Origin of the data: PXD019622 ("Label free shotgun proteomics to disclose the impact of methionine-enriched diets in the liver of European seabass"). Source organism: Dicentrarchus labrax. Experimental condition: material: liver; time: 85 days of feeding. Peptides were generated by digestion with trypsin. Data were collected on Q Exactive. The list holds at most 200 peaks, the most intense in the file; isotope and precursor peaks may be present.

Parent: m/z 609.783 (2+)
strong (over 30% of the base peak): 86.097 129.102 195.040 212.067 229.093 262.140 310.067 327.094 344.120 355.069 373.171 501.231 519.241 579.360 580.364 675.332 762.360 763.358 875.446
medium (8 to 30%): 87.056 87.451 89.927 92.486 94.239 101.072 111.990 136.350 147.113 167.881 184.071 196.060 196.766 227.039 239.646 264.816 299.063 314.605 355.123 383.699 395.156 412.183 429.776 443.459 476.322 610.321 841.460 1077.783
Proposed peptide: NNDLSGVEQDK - almost certain, 99%
Chemical formula: C48H79N15O22; Calculated mass: 1217.5524 Da; Intensity explained: 50%; Bond coverage: 7 of 10; Precursor neutral mass: 1217.551 Da; Residues the ladder does not order: G6-V7, E8-Q9
What each peak is:
762.360,y7
344.120,b3
229.093,b2
327.094,b3-NH3
212.067,b2-NH3
763.358,y7 13C
129.102,y1-H2O
86.097,L/I immonium
262.140,y2
501.231,y4-H2O
875.446,y8
519.241,y4
675.332,y6
373.171,y3-NH3
147.113,y1
87.056,a1
101.072,Q immonium